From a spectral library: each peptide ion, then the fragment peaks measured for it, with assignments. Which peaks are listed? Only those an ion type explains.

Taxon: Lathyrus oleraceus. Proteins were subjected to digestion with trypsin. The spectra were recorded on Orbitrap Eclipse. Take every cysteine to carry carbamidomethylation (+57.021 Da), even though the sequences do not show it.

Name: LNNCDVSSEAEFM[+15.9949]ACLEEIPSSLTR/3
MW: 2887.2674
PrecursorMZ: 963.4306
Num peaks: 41
120.080 11 immonium F
175.118 4 y1
215.137 2 int(LT)
228.133 2 b2
243.133 4 int(LE)
246.125 3 int(CL-CO)
259.091 2 int(EE)
274.124 2 int(CL)
276.165 4 y2
295.111 4 int(FM[+15.9949])
330.686 4 y6++
372.175 3 int(LEE)
389.249 2 y3
390.106 2 int(NCD)
403.166 2 int(CLE)
424.154 2 int(EFM[+15.9949])
476.284 3 y4
495.191 2 int(AEFM[+15.9949])
532.208 2 int(CLEE)
563.313 5 y5
617.235 4 b5
642.356 2 y6-H2O
643.345 4 y6-NH3
660.368 100 y6
699.280 6 b6-NH3
716.306 10 b6
773.453 19 y7
786.318 2 b7-NH3
803.338 3 b7
890.370 2 b8
902.494 26 y8
1002.380 3 b9-NH3
1013.527 4 y9-H2O
1019.410 4 b9
1031.540 34 y9
1090.456 5 b10
1144.625 17 y10
1219.492 8 b11
1304.654 13 y11
1366.571 2 b12
1375.693 12 y12
ID confidence: near certain, 99%

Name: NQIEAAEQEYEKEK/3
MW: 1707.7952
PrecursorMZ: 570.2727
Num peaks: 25
102.054 23 immonium E
129.101 42 y1-H2O
136.075 67 immonium Y
147.112 23 y1
226.081 69 b2-NH3
243.108 100 b2
258.143 26 y2-H2O
276.155 23 y2
314.170 24 int(IEA)
356.192 17 b3
404.250 37 y3
468.723 25 y7-NH3++
469.221 26 y7-NH3++ isotope
532.748 18 y8-H2O++
533.290 25 y4
577.270 22 y9++
612.789 27 y10++
668.306 25 y11-H2O++
677.311 27 y11++
696.355 58 y5
825.399 46 y6
936.435 32 y7-NH3
937.434 36 y7-NH3 isotope
953.459 25 y7
1082.498 19 y8
ID confidence: near certain, 99%

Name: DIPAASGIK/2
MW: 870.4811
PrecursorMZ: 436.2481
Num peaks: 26
84.081 4 immonium K-NH3
86.096 12 immonium L/I
88.039 1 a1
129.102 7 y1-H2O
130.086 7 y1-NH3
141.102 15 int(PA-CO)
147.113 10 y1
169.097 8 int(PA)
201.123 100 a2
229.119 4 b2
240.135 6 int(PAA)
260.197 2 y2
287.136 1 int(AASG)
313.188 1 y7-H2O++
317.219 5 y3
322.193 81 y7++
327.167 3 int(PAAS)
329.183 2 int(ASGI)
384.188 15 int(PAASG)
404.251 9 y4
457.277 1 y5-H2O
475.288 23 y5
497.273 8 int(PAASGI)
546.325 38 y6
625.366 3 y7-H2O
643.377 65 y7
ID confidence: near certain, 99%

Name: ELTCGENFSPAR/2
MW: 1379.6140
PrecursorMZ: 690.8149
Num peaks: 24
133.042 8 immonium C(cam)
175.119 10 y1
215.139 53 a2
225.123 10 b2-H2O
243.134 15 b2
262.085 14 int(TC)
326.174 19 b3-H2O
343.208 45 y3
347.102 8 int(CGE)
430.241 46 y4
510.222 5 y9-H2O++
519.228 9 y9++
543.224 5 b5-H2O
560.748 5 y10-H2O++
569.751 10 y10++
577.309 28 y5
820.393 23 y7
859.406 6 y8-H2O
860.385 7 y8-NH3
877.415 100 y8
933.373 5 b8-H2O
1020.413 5 b9-H2O
1037.445 65 y9
1138.491 50 y10
ID confidence: near certain, 99%

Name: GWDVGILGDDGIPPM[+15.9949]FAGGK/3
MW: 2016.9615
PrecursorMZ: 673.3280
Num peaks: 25
120.081 15 immonium F
129.102 9 y1-H2O
147.112 6 y1
159.091 10 immonium W
216.113 7 a2
244.108 13 b2
261.156 4 y3
286.142 4 int(LGD)
330.179 4 y7-CH4SO++
342.147 5 int(PPM[+15.9949])
345.105 6 int(GDDG)
359.136 20 b3
362.180 10 y7++
378.706 22 y8-CH4SO++
410.706 86 y8++
515.220 6 b5
562.299 6 y6-CH4SO
610.295 6 b6-H2O
626.299 9 y6
628.312 19 b6
659.352 16 y7-CH4SO
723.353 20 y7
756.406 56 y8-CH4SO
820.405 100 y8
1067.483 9 b11-H2O
ID confidence: near certain, 99%